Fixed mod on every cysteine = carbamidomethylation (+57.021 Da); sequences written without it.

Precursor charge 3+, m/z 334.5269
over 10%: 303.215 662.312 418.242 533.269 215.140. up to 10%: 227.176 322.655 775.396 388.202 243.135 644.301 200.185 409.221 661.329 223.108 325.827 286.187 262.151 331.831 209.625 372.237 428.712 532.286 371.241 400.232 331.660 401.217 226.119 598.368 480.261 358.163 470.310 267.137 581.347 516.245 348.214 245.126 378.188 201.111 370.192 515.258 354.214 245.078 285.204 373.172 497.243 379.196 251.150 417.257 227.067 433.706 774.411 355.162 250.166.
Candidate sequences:
1. LLLEDN(deam)KR: secure
PTMs: deamidation on N6
Monoisotopic mass: 1000.5553 Da
Bonds covered: 5 of 7
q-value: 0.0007
Organism: Galleria mellonella
Order not fixed by the main ion series: K7-R8
Fragment ions: 201.11 = y3-NH3²⁺, 209.63 = y3²⁺, 215.14 = int. LE-CO, 227.07 = int. ED-H2O, 227.18 = b2, 243.14 = int. LE, 245.08 = int. ED, 267.14 = y4²⁺, 285.20 = y2-H2O, 286.19 = y2-NH3, 303.22 = y2, 322.66 = y5-H2O²⁺, 331.66 = y5²⁺, 358.16 = int. LED, 379.20 = y6-H2O²⁺, 388.20 = y6²⁺, 400.23 = y3-H2O, 401.22 = y3-NH3, 418.24 = y3, 515.26 = y4-H2O, 516.25 = y4-NH3, 533.27 = y4, 644.30 = y5-H2O, 662.31 = y5, 775.40 = y6

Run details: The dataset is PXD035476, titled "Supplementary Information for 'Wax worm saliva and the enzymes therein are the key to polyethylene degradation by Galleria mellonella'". Sample organism: Galleria mellonella. Saliva diluted in Tris-Cl/NaCl/DTT/glycerol buffer; tryptic peptides separated on Easy-nLC 1000 with PepMap C18 (15 cm), 60 min gradient; Q Exactive HF, data-dependent top-15 HCD, positive mode; Sequest/Proteome Discoverer search. Sample details: material: saliva; time: larva; medium: beeswax. The protease used was trypsin. Mass spectrometer: Q Exactive HF.